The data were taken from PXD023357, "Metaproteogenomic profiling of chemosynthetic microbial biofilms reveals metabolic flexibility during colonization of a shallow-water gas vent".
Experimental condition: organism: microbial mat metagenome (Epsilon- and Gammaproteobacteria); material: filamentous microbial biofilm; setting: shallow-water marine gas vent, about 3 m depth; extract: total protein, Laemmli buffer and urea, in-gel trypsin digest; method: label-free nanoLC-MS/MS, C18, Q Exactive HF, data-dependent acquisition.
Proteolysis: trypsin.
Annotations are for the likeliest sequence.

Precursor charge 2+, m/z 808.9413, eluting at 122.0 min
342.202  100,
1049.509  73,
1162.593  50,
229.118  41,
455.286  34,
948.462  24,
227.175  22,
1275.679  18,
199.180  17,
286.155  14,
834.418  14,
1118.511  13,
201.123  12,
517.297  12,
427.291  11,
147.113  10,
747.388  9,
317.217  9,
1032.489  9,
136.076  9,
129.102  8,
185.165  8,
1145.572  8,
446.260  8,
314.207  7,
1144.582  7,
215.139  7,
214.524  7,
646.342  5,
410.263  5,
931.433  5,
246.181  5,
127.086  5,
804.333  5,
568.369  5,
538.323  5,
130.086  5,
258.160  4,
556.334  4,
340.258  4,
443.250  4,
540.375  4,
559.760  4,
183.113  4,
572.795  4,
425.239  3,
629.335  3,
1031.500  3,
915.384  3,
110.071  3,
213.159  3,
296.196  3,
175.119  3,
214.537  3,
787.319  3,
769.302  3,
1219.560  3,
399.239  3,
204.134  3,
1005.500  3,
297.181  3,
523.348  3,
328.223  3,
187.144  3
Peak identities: 147.113 is y1, 246.181 is y2, 317.217 is y3, 446.260 is y4, 517.297 is y5, 646.342 is y6, 747.388 is y7, 834.418 is y8, 948.462 is y9, 1049.509 is y10, 1162.593 is y11, 1275.679 is y12, 229.118 is b2, 342.202 is b3, 455.286 is b4, 568.369 is b5, 129.102 is y1-H2O, 130.086 is y1-NH3, 931.433 is y9-NH3, 1031.500 is y10-H2O, 1032.489 is y10-NH3, 1144.582 is y11-H2O, 1145.572 is y11-NH3, 572.795 is y11-H2O^2, 629.335 is y12-H2O^2, 201.123 is a2, 314.207 is a3, 427.291 is a4, 540.375 is a5, 187.144 is int LT-CO, 199.180 is int IL-CO, 215.139 is int LT, 227.175 is int IL, 328.223 is int LLT, 340.258 is int ILL
Top hit: IDILLTNSTEAEAVK (almost certain, 99%)
Elemental formula: C70H121N17O26 | Monoisotopic mass: 1615.8669 Da | Intensity explained: 81% | Cleavages seen: 13 of 14 | Precursor neutral mass: 1615.868 Da | Cleavage: one end was not made by the enzyme